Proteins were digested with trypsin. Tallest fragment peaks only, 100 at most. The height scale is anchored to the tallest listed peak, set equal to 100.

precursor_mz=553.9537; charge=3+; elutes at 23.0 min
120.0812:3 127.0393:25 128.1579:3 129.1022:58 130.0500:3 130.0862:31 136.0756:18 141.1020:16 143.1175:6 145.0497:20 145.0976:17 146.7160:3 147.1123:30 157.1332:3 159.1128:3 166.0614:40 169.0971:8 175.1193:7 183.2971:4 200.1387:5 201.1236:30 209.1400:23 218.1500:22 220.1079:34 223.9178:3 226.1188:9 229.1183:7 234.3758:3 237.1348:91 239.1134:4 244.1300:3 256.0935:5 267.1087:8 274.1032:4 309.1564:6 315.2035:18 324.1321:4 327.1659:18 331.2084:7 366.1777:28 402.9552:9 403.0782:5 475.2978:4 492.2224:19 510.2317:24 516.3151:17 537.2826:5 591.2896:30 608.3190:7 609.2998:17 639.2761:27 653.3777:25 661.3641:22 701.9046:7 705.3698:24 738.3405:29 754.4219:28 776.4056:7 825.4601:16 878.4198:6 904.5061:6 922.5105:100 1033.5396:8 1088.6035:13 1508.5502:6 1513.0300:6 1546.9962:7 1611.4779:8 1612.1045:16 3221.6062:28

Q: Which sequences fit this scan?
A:
1. VHEGSVEPATHNALAK (0.99)

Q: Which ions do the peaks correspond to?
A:
129.1022,y1-H2O+
130.0862,y1-NH3+
141.1020,internal PA-CO
147.1123,y1+
169.0971,internal PA
200.1387,y2-H2O+
201.1236,y2-NH3+
209.1400,a2+
218.1500,y2+
226.1188,internal GSV-H2O
229.1183,internal VE
237.1348,b2+
239.1134,internal TH
244.1300,internal GSV
256.0935,internal EGS-H2O
267.1087,internal HE
274.1032,internal EGS
324.1321,internal HEG
366.1777,b3+
492.2224,b5-H2O+
510.2317,b5+
516.3151,y5+
591.2896,b6-H2O+
609.2998,b6+
653.3777,y6+
738.3405,b7+
754.4219,y7+
825.4601,y8+
904.5061,y9-H2O+
922.5105,y9+
1033.5396,y10-H2O+

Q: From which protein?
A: Clathrin heavy chain (A0A3Q0KQD5), residues 867 to 882.

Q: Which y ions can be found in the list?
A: y1, y2, y5, y6, y7, y8 and y9.

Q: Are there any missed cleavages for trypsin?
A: No site was missed.